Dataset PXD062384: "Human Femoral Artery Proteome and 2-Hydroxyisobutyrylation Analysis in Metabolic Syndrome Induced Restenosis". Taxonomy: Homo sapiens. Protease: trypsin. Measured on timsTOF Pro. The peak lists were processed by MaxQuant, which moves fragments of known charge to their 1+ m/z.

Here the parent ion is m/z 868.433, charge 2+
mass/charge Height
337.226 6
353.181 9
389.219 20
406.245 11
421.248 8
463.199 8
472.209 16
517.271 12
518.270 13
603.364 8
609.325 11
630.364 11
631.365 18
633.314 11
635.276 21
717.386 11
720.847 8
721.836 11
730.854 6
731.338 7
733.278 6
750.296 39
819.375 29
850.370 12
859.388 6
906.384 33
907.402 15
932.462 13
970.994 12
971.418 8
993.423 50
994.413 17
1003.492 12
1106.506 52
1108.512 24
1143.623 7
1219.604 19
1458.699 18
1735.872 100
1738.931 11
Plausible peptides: {"LFQQILSGVDYC(cam)HR": "99%"}
Modifications: carbamidomethylation on C12
Share of listed intensity explained: 56%
Backbone bonds with an ion: 8 of 13
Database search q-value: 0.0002
Protein match: 5'-AMP-activated protein kinase catalytic subunit alpha-1 (PRKAA1, Q13131)
Location: 130-143
Fragment ions:
389.219,b3
472.209,y3
517.271,b4
630.364,b5
635.276,y4
733.278,y5-NH3
750.296,y5
906.384,y7
993.423,y8
1106.506,y9
1219.604,y10
1458.699,y12-NH3
1735.872,precursor